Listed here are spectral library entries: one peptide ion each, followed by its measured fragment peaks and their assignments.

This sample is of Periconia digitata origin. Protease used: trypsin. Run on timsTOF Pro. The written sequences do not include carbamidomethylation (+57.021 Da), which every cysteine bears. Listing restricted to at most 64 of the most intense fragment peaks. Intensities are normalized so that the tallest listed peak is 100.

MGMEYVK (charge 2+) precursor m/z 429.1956
263.1360 [1] <int. YV> / 293.1110 [1] <int. EY> / 318.1070 [1] <int. GME> / 320.1160 [1] / 339.7940 [1] / 356.8260 [2] / 357.8150 [1] / 406.1580 [1] /
409.2400 [7] <y3> / 424.1490 [1] <int. MEY> / 453.1740 [2] / 481.1680 [7] <int. GMEY> / 493.3350 [1] / 495.2350 [1] / 503.2130 [1] / 520.2720 [2] <y4-H2O> /
524.2160 [1] / 533.2890 [2] / 535.2130 [2] / 538.2790 [9] <y4> / 552.2590 [1] / 563.2390 [1] / 565.2200 [1] / 580.2360 [5] /
612.2060 [1] <b5> / 630.3370 [7] / 632.1650 [1] / 637.2060 [2] / 655.2800 [1] / 660.3910 [4] / 663.2870 [2] / 669.3200 [16] <y5> /
675.3970 [2] / 678.3800 [1] / 713.2930 [2] / 726.1700 [2] / 726.3420 [100] <y6> / 726.5630 [2] / 736.3290 [3] / 746.4260 [1] /
801.2960 [1] / 809.3740 [1] / 828.3360 [2] / 971.5640 [1] / 1456.3400 [1]
Estimated probability: 99%

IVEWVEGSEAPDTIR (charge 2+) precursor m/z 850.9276
418.0870 [2] / 526.2300 [1] / 528.2800 [1] <b4> / 544.2450 [1] / 571.2750 [2] / 573.2490 [2] / 599.2710 [5] / 610.3340 [1] /
622.2240 [1] / 627.3430 [2] <b5> / 630.3500 [1] / 658.3090 [2] / 666.3400 [2] / 672.3630 [2] <y6> / 673.3800 [4] / 680.3410 [2] <y12^2> /
692.3390 [2] / 708.6990 [3] / 714.3670 [2] / 727.3200 [1] / 756.3840 [2] <b6> / 762.4540 [2] / 765.2750 [2] / 768.3900 [1] /
775.7760 [3] / 794.3860 [3] <y14^2> / 800.4050 [4] / 802.3880 [2] / 813.4160 [5] <b7> / 831.3530 [2] / 833.8480 [2] / 842.3890 [5] /
852.8200 [3] / 888.4420 [5] <y8> / 900.4420 [2] <b8> / 945.4550 [6] <y9> / 988.6300 [1] / 1016.5130 [2] / 1063.3060 [2] / 1074.4860 [13] <y10> /
1129.5811 [1] / 1176.6310 [2] / 1354.6510 [1] / 1355.6541 [1] / 1396.1790 [4] / 1488.6710 [1] <y13> / 1527.7080 [2] / 1700.8540 [100]
Estimated probability: 99%